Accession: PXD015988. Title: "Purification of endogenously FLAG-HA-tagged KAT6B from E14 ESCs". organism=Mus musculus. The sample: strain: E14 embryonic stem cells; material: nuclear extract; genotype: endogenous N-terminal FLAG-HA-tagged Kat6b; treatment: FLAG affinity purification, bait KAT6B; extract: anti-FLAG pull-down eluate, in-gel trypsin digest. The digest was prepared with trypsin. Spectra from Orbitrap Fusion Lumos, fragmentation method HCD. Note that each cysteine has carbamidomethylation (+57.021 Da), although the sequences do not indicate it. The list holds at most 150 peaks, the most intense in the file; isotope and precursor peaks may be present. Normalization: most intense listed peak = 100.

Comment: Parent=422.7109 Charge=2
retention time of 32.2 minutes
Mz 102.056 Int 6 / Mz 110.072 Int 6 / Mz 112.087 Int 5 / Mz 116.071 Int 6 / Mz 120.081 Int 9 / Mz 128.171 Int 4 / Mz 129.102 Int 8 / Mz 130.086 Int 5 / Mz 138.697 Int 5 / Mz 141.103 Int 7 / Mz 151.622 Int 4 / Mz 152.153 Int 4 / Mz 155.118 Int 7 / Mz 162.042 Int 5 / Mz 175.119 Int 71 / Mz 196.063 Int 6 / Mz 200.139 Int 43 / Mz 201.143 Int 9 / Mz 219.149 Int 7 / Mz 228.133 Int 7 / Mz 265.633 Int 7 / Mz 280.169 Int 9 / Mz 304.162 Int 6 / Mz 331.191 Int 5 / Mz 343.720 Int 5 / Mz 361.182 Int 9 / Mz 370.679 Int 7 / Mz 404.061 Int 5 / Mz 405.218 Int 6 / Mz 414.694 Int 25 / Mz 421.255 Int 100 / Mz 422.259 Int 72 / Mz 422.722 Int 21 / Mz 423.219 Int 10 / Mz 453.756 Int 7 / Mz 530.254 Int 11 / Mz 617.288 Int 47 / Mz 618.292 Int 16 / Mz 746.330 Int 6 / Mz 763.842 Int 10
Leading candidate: NISPEER
Confidence: 0.85
Formula: C34H57N11O14 | Protein: Gem (Nuclear organelle) associated protein 4 (Gemin4, Q6P6L6) | Species: Mus musculus
Labelled peaks: 175.119: y1, 617.288: y5, 200.139: a2, 618.292: y5 isotope, 530.254: y4, 201.143: a2 isotope, 265.633: y4++, 228.133: b2, 102.056: immonium E, 304.162: y2, 112.087: immonium R-NH3